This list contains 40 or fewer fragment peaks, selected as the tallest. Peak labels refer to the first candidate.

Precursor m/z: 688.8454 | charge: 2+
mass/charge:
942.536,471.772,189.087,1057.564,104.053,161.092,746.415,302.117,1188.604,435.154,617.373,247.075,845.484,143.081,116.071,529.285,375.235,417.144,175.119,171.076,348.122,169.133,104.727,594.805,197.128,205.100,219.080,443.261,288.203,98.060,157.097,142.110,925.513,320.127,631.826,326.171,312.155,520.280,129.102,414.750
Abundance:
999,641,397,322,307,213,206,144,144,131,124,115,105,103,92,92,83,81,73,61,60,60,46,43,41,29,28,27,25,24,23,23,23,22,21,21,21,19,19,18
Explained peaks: 175.12 [y1], 288.20 [y2], 375.24 [y3], 617.37 [y4], 746.42 [y5], 845.48 [y6], 942.54 [y7], 471.77 [y7++], 1057.56 [y8], 529.29 [y8++], 1188.60 [y9], 594.81 [y9++], 189.09 [b2], 320.13 [b3], 435.15 [b4], 925.51 [y7-NH3], 520.28 [y8-H2O++], 171.08 [b2-H2O], 302.12 [b3-H2O], 417.14 [b4-H2O], 161.09 [a2], 169.13 [int(PV-CO)], 197.13 [int(PV)], 219.08 [int(MD-CO)], 247.08 [int(MD)], 312.16 [int(DPV)], 326.17 [int(PVE)], 348.12 [int(TMD)], 443.26 [int(K[GG]SL)], 104.05 [immonium M]
Leading candidate: STMDPVEK[GG]SLR
ID confidence: 0.99
Close rivals: none
Chemical formula: C56H97N17O21S
Calculated mass: 1375.6766 Da
Precursor mass error: -0.2 ppm
Share of listed intensity explained: 92%
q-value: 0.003
Protein match: Heat shock protein hsp-1 (hsp-1, P09446)
Organism: Caenorhabditis elegans
Precursor neutral mass: 1375.676 Da

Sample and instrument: Material from Caenorhabditis elegans was analysed. Study of how proteasome loss changes ubiquitinated peptides in young adult Caenorhabditis elegans. Day-5 adult worms were fed control vector RNAi or rpn-6 RNAi, and diGly-modified peptides were enriched and quantified label-free. Worms lysed in urea, trypsin digested, diGly (K-ε-GG) antibody enrichment of Ub-peptides, C18 StageTip cleanup, label-free LC-MS/MS on Q Exactive Plus. Sample details: material: whole worms; genotype: wild type; time: day 5 of adulthood; extract: diGly (K-ε-GG) peptide enrichment; treatment: rpn-6 RNAi. The peptides result from digestion with trypsin. The fragments were produced by HCD.